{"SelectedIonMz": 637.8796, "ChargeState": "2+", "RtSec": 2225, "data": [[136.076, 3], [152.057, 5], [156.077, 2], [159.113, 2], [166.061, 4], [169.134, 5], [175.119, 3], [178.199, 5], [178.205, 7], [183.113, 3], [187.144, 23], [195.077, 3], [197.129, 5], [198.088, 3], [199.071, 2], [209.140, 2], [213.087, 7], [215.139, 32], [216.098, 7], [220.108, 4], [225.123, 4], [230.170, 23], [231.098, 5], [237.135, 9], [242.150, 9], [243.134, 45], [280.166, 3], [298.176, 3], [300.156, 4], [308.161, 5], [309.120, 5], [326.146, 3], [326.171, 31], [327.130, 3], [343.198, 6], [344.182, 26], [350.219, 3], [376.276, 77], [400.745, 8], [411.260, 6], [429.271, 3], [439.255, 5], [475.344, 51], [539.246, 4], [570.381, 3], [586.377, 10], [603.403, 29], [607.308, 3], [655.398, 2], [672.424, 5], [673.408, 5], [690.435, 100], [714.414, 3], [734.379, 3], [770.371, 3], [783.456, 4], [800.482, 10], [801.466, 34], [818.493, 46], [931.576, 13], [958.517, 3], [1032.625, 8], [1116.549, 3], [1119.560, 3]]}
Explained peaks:
internal-QS-H2O	198.088
internal-ET-H2O	213.087
a2	215.139
internal-QS	216.098
b2-H2O	225.123
tag ion	230.170
internal-ET	231.098
internal-LQ	242.150
b2	243.134
b3-H2O	326.171
internal-TLQ	343.198
b3	344.182
y1	376.276
y5-H2O²⁺	400.745
b4-H2O	439.255
y2	475.344
y3-NH3	586.377
y3	603.403
y4-H2O	672.424
y4-NH3	673.408
y4	690.435
y5-H2O	800.482
y5-NH3	801.466
y5	818.493
y6	931.576
y7	1032.625
Assignment: LETLQSQVK(+229.16) (prob. 0.99)
Mods: a TMT 6/10/11-plex tag on K9 | Monoisotopic mass: 1273.7445 Da | Precursor mass error: +0.1 ppm | Explained intensity: 79% | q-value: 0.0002 | Protein: DnaJ homolog subfamily C member 10 (Dnajc10, Q9DC23) | Position in protein: 779-787 | Organism: Mus musculus | Measured neutral mass: 1273.745 Da

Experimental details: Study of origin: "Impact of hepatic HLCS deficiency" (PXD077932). The biological source of the sample is Mus musculus. Sample conditions: run type: fraction series; material: liver; genotype: Hlcs floxed; time: 24 h fasted; tmt mix: eGFP-injected control and iCre-injected Hlcs liver knockout; fraction: 19. Peptides were generated by digestion with trypsin. Peptides were fragmented with HCD and the spectra were recorded on Orbitrap Fusion Lumos.